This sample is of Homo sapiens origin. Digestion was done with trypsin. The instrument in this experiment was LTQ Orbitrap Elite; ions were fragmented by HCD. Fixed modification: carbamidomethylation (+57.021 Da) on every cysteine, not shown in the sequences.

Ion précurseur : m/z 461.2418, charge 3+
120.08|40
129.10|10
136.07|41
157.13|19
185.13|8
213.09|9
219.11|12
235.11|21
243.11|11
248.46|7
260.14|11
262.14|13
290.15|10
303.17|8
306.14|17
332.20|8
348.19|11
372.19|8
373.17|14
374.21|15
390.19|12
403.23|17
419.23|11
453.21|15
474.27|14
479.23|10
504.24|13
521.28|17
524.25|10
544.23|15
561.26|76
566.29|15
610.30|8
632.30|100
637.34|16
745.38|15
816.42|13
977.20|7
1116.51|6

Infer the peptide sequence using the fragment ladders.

Precursor at m/z 461.2418 and 3+, hence neutral mass 1380.704 Da.

Take water plus a proton (19.018) as the start and read the y series from the C-terminus:
y2 262.14: +243.12 = a gap consistent with D + K, or R + S
y3 390.19: +128.05 = Q
y4 504.24: +114.05 = N
y5 561.26: +57.02 = G
y6 632.30: +71.04 = A
y7 745.38: +113.08 = L/I
y8 816.42: +71.04 = A
From: last y ion; to: whole peptide (MH+); difference: 565.29 = a stretch that the mass alone does not identify

b series, read from the N-terminus, starting from a proton (1.007):
b2 185.13: +184.12 = a gap consistent with A + L/I
b3 348.19: +163.06 = Y
b4 419.23: +71.04 = A
b5 566.29: +147.06 = F
b6 637.34: +71.05 = A

Sequence with mass gaps: [184.12 Da]YAFALAGNQ[243.12 Da]. Mass does not tell L from I, so L stands for either.

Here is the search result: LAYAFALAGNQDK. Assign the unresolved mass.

184.12 Da is LA, whose residues add up to 184.121.
243.12 Da is DK, whose residues add up to 243.122.
Whole peptide: calculated 1380.704 Da, measured 1380.704.

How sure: 99%
Fragment assignments: 632.30 -> y6 | 561.26 -> y5 | 136.07 -> Y immonium | 120.08 -> F immonium | 235.11 -> int AY | 157.13 -> a2 | 403.23 -> int AFAL | 306.14 -> int AYA | 637.34 -> b6 | 745.38 -> y7 | 544.23 -> y5-NH3 | 453.21 -> int AYAF | 566.29 -> b5 | 373.17 -> y3-NH3 | 816.42 -> y8 | 504.24 -> y4 | 262.14 -> y2 | 219.11 -> int AF | 390.19 -> y3 | 348.19 -> b3 | 419.23 -> b4 | 243.11 -> int NQ | 129.10 -> y1-H2O | 290.15 -> int AFA | 185.13 -> b2 | 332.20 -> int FAL | 372.19 -> y3-H2O